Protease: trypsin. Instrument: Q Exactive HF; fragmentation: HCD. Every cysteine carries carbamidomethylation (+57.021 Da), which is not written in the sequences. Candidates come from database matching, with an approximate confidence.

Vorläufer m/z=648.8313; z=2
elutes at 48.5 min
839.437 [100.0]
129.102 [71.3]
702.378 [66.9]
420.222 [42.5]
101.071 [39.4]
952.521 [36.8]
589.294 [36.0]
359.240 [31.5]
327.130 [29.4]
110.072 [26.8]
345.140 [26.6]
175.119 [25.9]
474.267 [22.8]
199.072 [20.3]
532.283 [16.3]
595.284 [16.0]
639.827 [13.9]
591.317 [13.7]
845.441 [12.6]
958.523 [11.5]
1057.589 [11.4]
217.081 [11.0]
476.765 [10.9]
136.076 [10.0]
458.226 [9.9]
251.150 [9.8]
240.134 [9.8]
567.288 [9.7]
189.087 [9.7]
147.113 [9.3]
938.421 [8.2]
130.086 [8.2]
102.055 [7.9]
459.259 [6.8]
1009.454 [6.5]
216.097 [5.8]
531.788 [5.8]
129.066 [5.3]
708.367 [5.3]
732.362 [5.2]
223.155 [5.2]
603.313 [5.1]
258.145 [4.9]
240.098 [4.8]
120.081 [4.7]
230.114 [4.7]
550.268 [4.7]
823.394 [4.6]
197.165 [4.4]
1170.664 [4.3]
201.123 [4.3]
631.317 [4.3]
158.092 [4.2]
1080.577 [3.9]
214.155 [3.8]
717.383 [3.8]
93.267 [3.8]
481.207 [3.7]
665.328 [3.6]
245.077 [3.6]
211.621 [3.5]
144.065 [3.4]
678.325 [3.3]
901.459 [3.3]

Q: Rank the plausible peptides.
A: DTQLHLDDALR, secure, 99%

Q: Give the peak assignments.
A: 101.071 -> imm Q; 110.072 -> imm H; 158.092 -> y1-NH3; 175.119 -> y1; 189.087 -> a2; 199.072 -> b2-H2O; 217.081 -> b2; 223.155 -> int(LH-CO); 230.114 -> int(TQ); 251.150 -> int(LH); 327.130 -> b3-H2O; 345.140 -> b3; 359.240 -> y3; 420.222 -> y7 2+; 458.226 -> b4; 474.267 -> y4; 476.765 -> y8 2+; 481.207 -> int(HLDD); 531.788 -> y9-H2O 2+; 532.283 -> y9-NH3 2+; 567.288 -> a5; 589.294 -> y5; 591.317 -> y10 2+; 595.284 -> b5; 639.827 -> parent-H2O 2+; 702.378 -> y6; 708.367 -> b6; 823.394 -> b7; 839.437 -> y7; 938.421 -> b8; 952.521 -> y8; 1009.454 -> b9; 1080.577 -> y9